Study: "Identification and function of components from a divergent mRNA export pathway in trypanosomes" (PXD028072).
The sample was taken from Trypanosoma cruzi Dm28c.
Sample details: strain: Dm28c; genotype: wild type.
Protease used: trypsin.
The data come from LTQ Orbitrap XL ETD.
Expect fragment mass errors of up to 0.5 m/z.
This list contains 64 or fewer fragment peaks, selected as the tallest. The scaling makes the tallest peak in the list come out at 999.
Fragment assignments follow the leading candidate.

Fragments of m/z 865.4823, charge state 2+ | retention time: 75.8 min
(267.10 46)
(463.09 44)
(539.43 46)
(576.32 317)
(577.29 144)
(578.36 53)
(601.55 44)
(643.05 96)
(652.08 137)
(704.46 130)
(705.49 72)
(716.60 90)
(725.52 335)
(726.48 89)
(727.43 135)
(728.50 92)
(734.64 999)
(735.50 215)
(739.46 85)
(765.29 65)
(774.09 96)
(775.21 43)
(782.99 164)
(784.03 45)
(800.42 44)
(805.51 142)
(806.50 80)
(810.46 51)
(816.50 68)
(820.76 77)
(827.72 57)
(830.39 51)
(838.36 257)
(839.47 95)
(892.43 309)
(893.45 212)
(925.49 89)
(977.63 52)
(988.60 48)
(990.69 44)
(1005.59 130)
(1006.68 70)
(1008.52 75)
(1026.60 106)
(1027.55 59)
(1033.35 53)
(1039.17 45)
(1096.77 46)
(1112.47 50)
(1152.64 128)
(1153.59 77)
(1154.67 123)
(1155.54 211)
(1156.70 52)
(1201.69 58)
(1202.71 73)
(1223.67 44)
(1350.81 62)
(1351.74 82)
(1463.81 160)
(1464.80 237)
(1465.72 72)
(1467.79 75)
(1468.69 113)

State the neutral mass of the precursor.
It is 1728.950 Da, since (m/z − 1.00728) × 2 gives that value.

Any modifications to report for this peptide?
The answer is no.

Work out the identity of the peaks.
734.64 is y(13) 2+; 725.52 is b(6) or y(13)-H2O 2+; 576.32 is y(5); 892.43 is y(8); 838.36 is b(7); 893.45 is y(8) iso1; 782.99 is b(14) 2+; 1463.81 is b(13); 577.29 is y(5) iso1; 805.51 is y(7); 704.46 is y(6); 1005.59 is y(9); 1152.64 is y(10); 1154.67 is b(10); 1026.60 is b(9); 839.47 is b(7) iso1; 925.49 is b(8); 806.50 is y(7) iso1; 1153.59 is y(10) iso1; 1008.52 is b(9)-H2O; 1467.79 is y(13); 705.49 is y(6) iso1; 1006.68 is y(9) iso1; 1350.81 is b(12); 1027.55 is b(9) iso1; 810.46 is a(7); 988.60 is y(9)-NH3; 267.10 is y(2)

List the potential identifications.
YVPFAFLSTKPVLTF
Confidence: 99%

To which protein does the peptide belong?
Putative ribosomal protein L24 (C3747_73g316c, A0A2V2XMT5), residues 21 to 35.